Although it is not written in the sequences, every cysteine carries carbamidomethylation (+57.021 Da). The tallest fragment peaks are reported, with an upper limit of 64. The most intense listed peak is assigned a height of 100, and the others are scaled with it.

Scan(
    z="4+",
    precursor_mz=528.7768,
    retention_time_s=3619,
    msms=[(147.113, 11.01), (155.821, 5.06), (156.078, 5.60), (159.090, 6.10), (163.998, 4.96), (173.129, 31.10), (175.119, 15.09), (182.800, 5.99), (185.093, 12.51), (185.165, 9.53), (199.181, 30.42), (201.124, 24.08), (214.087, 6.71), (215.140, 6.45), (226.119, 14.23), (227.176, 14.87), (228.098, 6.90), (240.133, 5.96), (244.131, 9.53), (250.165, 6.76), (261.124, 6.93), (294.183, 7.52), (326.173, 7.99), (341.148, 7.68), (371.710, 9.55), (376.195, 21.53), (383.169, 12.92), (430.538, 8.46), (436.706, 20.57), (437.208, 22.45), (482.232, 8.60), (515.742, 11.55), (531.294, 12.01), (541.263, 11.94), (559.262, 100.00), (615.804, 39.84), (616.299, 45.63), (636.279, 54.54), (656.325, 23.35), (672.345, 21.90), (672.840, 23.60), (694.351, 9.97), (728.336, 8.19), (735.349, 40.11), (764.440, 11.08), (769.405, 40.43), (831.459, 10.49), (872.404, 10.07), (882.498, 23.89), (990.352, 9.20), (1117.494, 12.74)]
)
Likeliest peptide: SLDKDPLLLSGTHVMEGSGR [very strong, 99%]
Matched intensity: 59%
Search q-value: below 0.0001
Protein match: Plasma membrane calcium-transporting ATPase 1 (Atp2b1, G5E829)
Observed mass: 2111.078 Da
Peak annotations:
- 173.129: a2
- 175.119: y1
- 199.181: internal LL-CO
- 201.124: b2
- 227.176: internal LL
- 244.131: internal DK
- 326.173: internal DPL
- 376.195: y4
- 383.169: internal SGTH
- 436.706: y8++
- 437.208: y8++ isotope
- 515.742: y10++
- 541.263: b5-H2O
- 615.804: y12++
- 636.279: y6
- 656.325: b6
- 672.345: y13++
- 672.840: y13++ isotope
- 735.349: y7
- 769.405: b7
- 872.404: y8
- 882.498: b8
- 1117.494: y11

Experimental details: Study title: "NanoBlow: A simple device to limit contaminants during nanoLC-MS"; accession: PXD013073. The origin of the sample is Mus musculus. Recorded for this sample: material: brain tryptic digest; dose: 100 ng peptide injected. Peptides were generated by digestion with trypsin. Tandem mass spectra were obtained on Q Exactive by means of HCD fragmentation.